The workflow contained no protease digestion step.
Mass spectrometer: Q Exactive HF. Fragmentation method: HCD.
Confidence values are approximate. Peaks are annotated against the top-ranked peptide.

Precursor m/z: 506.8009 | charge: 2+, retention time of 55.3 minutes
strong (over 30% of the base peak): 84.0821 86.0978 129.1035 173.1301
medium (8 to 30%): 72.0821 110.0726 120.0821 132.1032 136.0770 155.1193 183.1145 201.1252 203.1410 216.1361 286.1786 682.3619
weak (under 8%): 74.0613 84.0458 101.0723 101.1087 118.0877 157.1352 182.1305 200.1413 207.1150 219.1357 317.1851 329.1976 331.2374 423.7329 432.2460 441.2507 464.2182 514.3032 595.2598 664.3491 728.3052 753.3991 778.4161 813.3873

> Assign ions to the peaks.
132.10: y1, 203.14: y2, 331.24: y3, 200.14: b2, 682.36: b6, 441.25: b8++, 201.13: y4-NH3++, 182.13: b2-H2O, 183.11: b2-NH3, 329.20: b3-H2O, 664.35: b6-H2O, 432.25: b8-H2O++, 101.11: a1, 317.19: internal TSK, 74.06: T immonium, 84.08: K-NH3 immonium, 86.10: L/I immonium, 120.08: F immonium

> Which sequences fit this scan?
KAFFTSKAL
P(correct): 0.99
Competing matches: none

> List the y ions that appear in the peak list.
y1, y2 and y3.

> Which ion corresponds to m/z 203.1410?
The ion at m/z 203.1410 is y2, corresponding to the last 2 residues (AL), charge 1+.